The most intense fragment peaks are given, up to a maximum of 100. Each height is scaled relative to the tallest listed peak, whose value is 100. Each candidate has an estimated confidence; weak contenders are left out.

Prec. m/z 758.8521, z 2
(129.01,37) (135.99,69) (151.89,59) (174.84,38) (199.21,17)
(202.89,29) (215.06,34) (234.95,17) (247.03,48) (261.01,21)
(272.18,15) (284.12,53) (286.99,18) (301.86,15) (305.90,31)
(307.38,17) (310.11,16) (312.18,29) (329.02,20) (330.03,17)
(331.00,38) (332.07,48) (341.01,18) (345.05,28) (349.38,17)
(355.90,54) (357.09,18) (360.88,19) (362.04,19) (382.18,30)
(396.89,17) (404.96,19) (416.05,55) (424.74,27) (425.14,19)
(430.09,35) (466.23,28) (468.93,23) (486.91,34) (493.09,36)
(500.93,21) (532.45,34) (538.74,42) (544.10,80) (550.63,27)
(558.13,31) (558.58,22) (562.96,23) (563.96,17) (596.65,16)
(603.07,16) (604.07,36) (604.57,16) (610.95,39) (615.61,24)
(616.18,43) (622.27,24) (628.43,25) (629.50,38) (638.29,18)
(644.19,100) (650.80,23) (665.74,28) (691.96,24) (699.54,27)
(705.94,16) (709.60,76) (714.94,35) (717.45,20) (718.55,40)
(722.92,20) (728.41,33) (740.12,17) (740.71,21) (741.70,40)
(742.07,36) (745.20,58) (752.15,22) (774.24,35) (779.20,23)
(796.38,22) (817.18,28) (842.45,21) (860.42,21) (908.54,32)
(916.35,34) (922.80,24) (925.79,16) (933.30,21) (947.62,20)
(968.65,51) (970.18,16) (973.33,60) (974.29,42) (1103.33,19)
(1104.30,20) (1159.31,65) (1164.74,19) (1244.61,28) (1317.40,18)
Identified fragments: 174.84 (y1 +R), 644.19 (y5), 745.20 (y6 +T), 973.33 (y8 +LD), 1159.31 (y10 +GE), 544.10 (b5), 970.18 (b9), 215.06 (a2), 974.29 (y8 isotope)
Peptide candidates:
- ELDGELDTPPM[Oxidation]QR (99%)
Calculated mass: 1515.6875 Da; Precursor mass error: +1.4 ppm; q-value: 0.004; Protein: FAD assembly factor SdhE (H16_A2628, Q0K8G1); Neutral mass: 1515.690 Da

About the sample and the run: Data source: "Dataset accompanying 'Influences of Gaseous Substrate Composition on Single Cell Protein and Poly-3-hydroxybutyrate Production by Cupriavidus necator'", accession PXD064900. The sample was sourced from Cupriavidus necator H16. Sample conditions: strain: H16 (ATCC 17699); material: cell pellet; medium: defined minimal medium DSM 55 modified. The peptides come from proteins digested with trypsin. The instrument used was Orbitrap Fusion Lumos. MS2 resolution: low (0.5 m/z tolerance).